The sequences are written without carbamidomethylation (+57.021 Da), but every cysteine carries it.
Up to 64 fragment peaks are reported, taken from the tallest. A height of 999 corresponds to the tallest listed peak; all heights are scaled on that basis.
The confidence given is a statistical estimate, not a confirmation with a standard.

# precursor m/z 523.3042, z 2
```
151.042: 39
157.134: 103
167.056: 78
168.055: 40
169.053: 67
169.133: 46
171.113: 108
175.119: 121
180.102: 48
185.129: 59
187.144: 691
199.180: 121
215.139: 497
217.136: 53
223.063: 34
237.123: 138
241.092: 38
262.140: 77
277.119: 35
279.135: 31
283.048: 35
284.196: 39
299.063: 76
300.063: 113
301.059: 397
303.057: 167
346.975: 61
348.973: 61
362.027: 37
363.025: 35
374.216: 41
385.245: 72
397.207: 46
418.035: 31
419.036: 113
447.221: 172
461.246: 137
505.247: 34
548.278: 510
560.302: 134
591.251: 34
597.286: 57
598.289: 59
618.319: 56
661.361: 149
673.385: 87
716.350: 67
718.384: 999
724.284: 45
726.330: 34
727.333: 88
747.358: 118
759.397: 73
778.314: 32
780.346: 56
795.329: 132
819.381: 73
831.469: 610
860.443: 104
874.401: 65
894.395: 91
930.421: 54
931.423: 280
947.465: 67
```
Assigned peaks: 175.119 [y1 +R], 374.216 [y4 +GAA], 461.246 [y5 +S], 548.278 [y6 +S], 661.361 [y7 +I], 718.384 [y8 +G], 831.469 [y9 +I], 215.139 [b2 +TL], 385.245 [b4 +IG], 187.144 [a2], 284.196 [internal LIG]
Top candidate: TLIGISSGAAR
Confidence in the match: 99%
Runners-up: none close
Mods: none; Chemical formula: C44H80N14O15; Theoretical neutral mass: 1044.5928 Da; Mass error: +1.0 ppm; Explained intensity: 47%; Cleavages seen: 7 of 10; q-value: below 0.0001; Order not shown by the fragments: T1-L2, G8-A10
Probable co-eluting peptide: IGFEAEYSK/2 at m/z 522.26, with 171.113 [b2], 397.207 [y3], 447.221 [b4], 597.286 [y5], 726.330 [y6], 930.421 [y8]

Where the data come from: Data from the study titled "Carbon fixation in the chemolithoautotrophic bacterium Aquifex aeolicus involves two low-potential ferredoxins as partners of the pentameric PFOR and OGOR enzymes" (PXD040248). Species of origin: Aquifex aeolicus. Sample details: strain: VF5; material: cells; medium: SME mineral medium with thiosulfate under H2/CO2; time: late exponential phase; extract: total protein extract (5% SDS), S-Trap digestion. The protease used was trypsin. Tandem mass spectra were obtained on Q Exactive by means of HCD fragmentation.